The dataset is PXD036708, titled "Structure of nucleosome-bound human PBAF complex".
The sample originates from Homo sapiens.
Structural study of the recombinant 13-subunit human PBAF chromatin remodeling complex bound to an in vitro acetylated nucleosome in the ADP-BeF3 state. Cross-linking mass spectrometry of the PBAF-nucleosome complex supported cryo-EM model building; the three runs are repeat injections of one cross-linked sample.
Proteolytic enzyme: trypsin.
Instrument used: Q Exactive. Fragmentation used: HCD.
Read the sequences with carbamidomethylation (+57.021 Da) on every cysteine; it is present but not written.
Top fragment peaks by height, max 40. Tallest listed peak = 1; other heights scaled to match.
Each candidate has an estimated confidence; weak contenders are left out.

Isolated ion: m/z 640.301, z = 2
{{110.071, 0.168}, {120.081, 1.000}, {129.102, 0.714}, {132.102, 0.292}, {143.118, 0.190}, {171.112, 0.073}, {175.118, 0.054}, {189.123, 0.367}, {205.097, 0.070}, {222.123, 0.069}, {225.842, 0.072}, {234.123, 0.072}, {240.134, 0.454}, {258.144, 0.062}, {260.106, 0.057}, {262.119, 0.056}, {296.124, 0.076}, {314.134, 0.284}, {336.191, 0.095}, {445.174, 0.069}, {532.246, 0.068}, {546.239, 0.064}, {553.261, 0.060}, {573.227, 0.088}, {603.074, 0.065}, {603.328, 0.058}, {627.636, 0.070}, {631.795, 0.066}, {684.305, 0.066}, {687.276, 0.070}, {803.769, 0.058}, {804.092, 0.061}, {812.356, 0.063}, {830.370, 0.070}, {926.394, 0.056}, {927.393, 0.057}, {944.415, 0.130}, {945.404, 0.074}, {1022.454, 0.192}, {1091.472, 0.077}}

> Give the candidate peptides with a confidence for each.
EKPTDMQNFGL
Assignment confidence: firm, 99%
Other contenders: none close

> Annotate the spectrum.
120.08: imm(F)
240.13: b2-H2O
189.12: y2
132.10: y1
314.13: internal PTD
1022.45: y9
944.42: b8
336.19: y3
1091.47: b9
296.12: internal PTD-H2O
171.11: y2-H2O
234.12: internal NF-CO
687.28: internal PTDMQN
830.37: b7
205.10: internal FG
445.17: internal PTDM
631.80: p-NH3++
684.31: b6-H2O
546.24: b9++
812.36: b7-H2O
258.14: b2
553.26: b5-H2O
260.11: internal MQ
927.39: b8-NH3
262.12: internal NF
926.39: b8-H2O

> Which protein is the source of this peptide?
SWI/SNF complex subunit SMARCC2 (SMARCC2, Q8TAQ2), residues 567 to 577.

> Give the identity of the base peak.
m/z 120.081 is identified as imm(F), representing the immonium ion of phenylalanine.

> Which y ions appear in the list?
y1, y2, y3 and y9.

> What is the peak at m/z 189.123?
The ion y2 gives the peak at m/z 189.123; it corresponds to the last 2 residues (GL), charge 1+.